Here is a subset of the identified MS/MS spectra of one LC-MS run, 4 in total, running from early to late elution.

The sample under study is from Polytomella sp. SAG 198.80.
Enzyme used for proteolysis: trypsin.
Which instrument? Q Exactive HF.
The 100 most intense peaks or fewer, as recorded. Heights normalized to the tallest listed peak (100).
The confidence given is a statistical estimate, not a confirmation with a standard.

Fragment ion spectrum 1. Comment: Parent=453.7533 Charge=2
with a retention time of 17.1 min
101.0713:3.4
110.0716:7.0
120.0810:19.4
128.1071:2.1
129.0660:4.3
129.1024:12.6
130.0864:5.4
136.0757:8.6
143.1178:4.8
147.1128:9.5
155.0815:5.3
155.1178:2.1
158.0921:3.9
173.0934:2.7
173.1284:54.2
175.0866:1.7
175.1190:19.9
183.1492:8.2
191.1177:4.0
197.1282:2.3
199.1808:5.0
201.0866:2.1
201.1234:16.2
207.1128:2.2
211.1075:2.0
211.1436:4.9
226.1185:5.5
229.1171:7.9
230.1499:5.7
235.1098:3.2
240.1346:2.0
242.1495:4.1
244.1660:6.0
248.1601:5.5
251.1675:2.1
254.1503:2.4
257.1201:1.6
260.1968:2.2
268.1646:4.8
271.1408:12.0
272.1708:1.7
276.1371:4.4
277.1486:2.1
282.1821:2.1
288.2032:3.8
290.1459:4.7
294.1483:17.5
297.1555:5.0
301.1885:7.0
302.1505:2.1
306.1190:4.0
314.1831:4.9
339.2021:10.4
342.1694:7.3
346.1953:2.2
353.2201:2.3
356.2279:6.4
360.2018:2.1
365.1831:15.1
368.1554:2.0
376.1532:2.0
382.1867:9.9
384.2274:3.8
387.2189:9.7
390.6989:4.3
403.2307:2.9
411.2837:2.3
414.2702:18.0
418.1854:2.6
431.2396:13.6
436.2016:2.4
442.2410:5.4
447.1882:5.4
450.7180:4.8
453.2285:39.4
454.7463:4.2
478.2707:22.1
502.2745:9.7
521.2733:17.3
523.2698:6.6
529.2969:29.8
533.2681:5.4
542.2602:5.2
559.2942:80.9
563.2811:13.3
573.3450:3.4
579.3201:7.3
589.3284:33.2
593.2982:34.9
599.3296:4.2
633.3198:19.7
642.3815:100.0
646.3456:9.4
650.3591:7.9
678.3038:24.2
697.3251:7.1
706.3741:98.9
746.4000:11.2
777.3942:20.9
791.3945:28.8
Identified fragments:
129.1024 y1-H2O
130.0864 y1-NH3
147.1128 y1
173.1284 a2
201.1234 b2
230.1499 y2-CH4SO
276.1371 y2-H2O
294.1483 y2
297.1555 y5²⁺
301.1885 y3-CH4SO
365.1831 y3
403.2307 y7²⁺
414.2702 y4-CH4SO
447.1882 internal DLAM(+15.99)
478.2707 y4
529.2969 y5-CH4SO
593.2982 y5
642.3815 y6-CH4SO
706.3741 y6
Hits:
- TVIDLAM(+15.99)K (prob. 99%)
Elemental formula: C39H71N9O13S
Matched intensity: 42%
Bond coverage: 7 of 7
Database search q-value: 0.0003
Protein: Elongation factor Tu, chloroplastic (PPAR00522_LOCUS3207, A0A6U0UDS7)

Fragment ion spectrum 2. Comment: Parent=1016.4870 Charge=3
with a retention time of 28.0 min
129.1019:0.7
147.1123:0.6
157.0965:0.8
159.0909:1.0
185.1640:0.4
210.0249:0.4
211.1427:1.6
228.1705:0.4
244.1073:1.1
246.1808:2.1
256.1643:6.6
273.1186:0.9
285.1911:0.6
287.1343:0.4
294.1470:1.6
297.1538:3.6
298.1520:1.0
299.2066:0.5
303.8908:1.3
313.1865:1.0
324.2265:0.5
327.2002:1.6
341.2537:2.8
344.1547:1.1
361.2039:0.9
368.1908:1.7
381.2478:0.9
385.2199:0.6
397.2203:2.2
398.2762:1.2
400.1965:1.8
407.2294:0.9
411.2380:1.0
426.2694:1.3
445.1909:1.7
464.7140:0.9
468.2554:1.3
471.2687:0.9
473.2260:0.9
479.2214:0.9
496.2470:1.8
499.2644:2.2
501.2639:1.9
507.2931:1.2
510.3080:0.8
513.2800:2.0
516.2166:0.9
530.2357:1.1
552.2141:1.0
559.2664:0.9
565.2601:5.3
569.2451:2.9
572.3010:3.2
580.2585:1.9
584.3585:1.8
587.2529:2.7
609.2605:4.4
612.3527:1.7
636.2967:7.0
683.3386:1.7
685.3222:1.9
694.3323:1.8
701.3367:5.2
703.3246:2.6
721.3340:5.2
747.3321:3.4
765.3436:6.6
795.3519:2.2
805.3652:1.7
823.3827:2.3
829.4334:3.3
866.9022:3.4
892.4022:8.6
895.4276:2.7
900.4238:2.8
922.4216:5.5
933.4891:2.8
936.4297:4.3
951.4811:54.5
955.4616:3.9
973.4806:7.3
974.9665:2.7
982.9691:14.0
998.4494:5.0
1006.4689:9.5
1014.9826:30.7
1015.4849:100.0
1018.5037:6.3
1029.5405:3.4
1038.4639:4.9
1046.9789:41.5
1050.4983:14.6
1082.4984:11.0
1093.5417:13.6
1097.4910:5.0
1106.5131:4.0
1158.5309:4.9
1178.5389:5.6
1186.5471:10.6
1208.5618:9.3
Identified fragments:
129.1019 a2
147.1123 y1
157.0965 b2
159.0909 imm W
228.1705 a3
246.1808 y2
256.1643 b3
273.1186 internal GSQ
287.1343 internal SQA
297.1538 internal QAP
327.2002 internal GVIG
344.1547 internal GSQA
361.2039 y3
368.1908 internal QAPA
398.2762 a5
426.2694 b5
496.2470 internal PAQAQ
501.2639 y5-CH4SO
565.2601 y5
572.3010 y6-CH4SO
612.3527 b6
636.2967 y6
747.3321 y7-H2O
765.3436 y7
829.4334 y8-CH4SO
998.4494 y18²⁺
1014.9826 y19-CH4SO²⁺
1038.4639 y19-NH3²⁺
1046.9789 y19²⁺
1050.4983 y20-CH4SO²⁺
1082.4984 y20²⁺
1093.5417 y10
1208.5618 y11
Hits:
- VGVIGWGSQAPAQAQNM(+15.99)QDSLKEAGM(+15.99)DVK (prob. 99%)
Elemental formula: C128H207N37O45S2
Matched intensity: 36%
Bond coverage: 15 of 28
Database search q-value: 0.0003
Protein: Acetohydroxy-acid reductoisomerase (PPAR00522_LOCUS1196, A0A7S0UNF4)

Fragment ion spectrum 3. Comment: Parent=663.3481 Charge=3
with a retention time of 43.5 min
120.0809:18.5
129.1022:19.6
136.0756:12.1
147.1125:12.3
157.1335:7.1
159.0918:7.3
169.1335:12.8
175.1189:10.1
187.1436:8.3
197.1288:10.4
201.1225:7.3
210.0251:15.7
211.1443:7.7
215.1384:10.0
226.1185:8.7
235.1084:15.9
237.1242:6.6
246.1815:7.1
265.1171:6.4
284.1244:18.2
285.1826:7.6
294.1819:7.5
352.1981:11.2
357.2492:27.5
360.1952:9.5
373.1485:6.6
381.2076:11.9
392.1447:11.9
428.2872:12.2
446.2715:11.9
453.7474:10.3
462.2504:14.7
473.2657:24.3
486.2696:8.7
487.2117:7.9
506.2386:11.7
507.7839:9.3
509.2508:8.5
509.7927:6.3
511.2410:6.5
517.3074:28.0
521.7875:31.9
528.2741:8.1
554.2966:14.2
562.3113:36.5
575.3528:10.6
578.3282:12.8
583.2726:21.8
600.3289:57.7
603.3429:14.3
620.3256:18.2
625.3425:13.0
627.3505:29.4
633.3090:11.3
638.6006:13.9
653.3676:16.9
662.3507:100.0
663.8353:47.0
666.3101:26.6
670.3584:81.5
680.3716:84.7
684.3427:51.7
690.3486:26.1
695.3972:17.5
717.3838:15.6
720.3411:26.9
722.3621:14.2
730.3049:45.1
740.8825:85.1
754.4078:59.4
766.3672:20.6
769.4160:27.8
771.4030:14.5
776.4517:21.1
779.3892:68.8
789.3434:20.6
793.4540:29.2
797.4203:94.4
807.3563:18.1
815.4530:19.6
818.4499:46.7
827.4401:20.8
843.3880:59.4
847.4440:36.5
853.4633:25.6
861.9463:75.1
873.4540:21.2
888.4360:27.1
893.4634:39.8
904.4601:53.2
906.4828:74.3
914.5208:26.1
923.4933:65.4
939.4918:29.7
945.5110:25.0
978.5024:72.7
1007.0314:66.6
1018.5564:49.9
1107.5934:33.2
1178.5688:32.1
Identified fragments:
136.0756 imm Y
175.1189 y1
446.2715 y4
509.7927 y9²⁺
517.3074 y5
680.3716 y6
754.4078 b7
793.4540 y7
1018.5564 y9
1178.5688 b11-NH3
Hits:
- VANLLNEESPQIYALTGR (prob. 90%)
Elemental formula: C87H142N24O29
Matched intensity: 12%
Bond coverage: 7 of 17
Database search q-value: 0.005
Protein: Cleavage/polyadenylation specificity factor A subunit N-terminal domain-containing protein (PPAR00522_LOCUS17972, A0A7S0YNR1)

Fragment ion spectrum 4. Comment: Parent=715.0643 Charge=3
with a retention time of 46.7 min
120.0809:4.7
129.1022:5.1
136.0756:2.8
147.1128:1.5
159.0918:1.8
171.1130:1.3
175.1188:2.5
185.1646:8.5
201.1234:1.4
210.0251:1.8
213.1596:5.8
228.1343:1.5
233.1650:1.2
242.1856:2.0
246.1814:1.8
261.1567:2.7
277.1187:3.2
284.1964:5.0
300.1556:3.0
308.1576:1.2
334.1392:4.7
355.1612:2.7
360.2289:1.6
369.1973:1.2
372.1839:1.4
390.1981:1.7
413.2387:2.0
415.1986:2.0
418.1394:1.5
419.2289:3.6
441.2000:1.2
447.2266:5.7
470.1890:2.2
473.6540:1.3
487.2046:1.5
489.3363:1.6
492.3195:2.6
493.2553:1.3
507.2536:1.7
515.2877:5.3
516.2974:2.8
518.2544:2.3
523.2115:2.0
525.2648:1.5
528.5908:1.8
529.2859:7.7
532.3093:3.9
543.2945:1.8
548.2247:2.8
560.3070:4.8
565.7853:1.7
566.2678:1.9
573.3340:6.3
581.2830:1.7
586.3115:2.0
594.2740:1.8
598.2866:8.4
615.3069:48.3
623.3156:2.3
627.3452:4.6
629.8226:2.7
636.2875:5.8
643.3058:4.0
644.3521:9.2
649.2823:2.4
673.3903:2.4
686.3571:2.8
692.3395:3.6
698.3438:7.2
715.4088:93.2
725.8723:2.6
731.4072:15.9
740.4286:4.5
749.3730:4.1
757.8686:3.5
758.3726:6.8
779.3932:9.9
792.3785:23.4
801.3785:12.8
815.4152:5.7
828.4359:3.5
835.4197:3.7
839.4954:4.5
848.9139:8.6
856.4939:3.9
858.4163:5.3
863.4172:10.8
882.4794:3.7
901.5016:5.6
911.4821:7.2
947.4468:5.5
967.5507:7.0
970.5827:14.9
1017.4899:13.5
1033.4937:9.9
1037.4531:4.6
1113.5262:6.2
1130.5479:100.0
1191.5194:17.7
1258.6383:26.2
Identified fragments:
120.0809 imm F
129.1022 y1-H2O
147.1128 y1
171.1130 internal GI
185.1646 a2
201.1234 internal VT
213.1596 b2
242.1856 internal LK
261.1567 y2
277.1187 internal FE
284.1964 internal GIL
300.1556 internal EGI
308.1576 y6²⁺
334.1392 internal FEG
355.1612 internal PGAE
360.2289 b3
372.1839 y3-H2O
390.1981 y3
413.2387 internal EGIL
415.1986 internal PSMV
518.2544 y5
565.7853 y11²⁺
598.2866 y6-NH3
615.3069 y6
629.8226 y12²⁺
686.3571 y13²⁺
698.3438 y7-H2O
815.4152 y8
1033.4937 y10
1113.5262 y11-NH3
1130.5479 y11
1258.6383 y12
Hits:
- VLFEGILLKPSMVTPGAENK (prob. 99%)
Elemental formula: C98H163N23O28S
Matched intensity: 40%
Bond coverage: 12 of 19
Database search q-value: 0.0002
Protein: Fructose-bisphosphate aldolase (PPAR00522_LOCUS4779, A0A7S0USX9)